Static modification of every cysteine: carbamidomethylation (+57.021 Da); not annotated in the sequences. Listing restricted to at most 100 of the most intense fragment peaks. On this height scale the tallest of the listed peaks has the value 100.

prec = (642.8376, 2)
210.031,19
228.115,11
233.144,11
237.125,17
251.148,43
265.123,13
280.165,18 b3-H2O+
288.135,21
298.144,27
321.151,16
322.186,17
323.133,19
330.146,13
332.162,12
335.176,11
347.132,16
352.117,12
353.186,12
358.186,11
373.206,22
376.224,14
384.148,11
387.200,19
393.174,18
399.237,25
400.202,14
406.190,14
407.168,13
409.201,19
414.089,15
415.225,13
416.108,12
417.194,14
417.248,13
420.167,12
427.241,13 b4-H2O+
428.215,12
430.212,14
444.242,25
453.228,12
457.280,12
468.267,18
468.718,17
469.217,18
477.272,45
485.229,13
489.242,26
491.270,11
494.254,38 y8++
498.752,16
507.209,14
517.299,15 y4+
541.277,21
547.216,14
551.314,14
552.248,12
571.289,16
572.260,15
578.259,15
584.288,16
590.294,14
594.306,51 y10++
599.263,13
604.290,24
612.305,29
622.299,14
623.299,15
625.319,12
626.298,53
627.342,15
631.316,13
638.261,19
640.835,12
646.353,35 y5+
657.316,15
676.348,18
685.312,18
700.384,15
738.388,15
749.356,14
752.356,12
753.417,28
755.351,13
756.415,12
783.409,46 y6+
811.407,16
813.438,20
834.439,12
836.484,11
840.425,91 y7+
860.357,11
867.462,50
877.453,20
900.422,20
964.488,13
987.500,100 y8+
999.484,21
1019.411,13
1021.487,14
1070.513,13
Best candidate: PSIFGHEDVKR
Conf.: 0.99
Elemental formula: C57H89N17O17; Monoisotopic mass: 1283.6622 Da; Precursor mass error: -1.2 ppm; Intensity explained: 21%; Backbone bonds with an ion: 6 of 10; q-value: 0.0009; Precursor neutral mass: 1283.661 Da; Cleavage: one end was not made by the enzyme; Order not fixed by the main ion series: S2-I3, D8-R11

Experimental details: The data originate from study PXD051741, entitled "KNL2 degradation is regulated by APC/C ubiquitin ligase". The sample comes from Arabidopsis thaliana. Sample conditions: extract: IgG bead affinity purification, in-gel tryptic digest. Digest: trypsin. Spectrometer: maXis.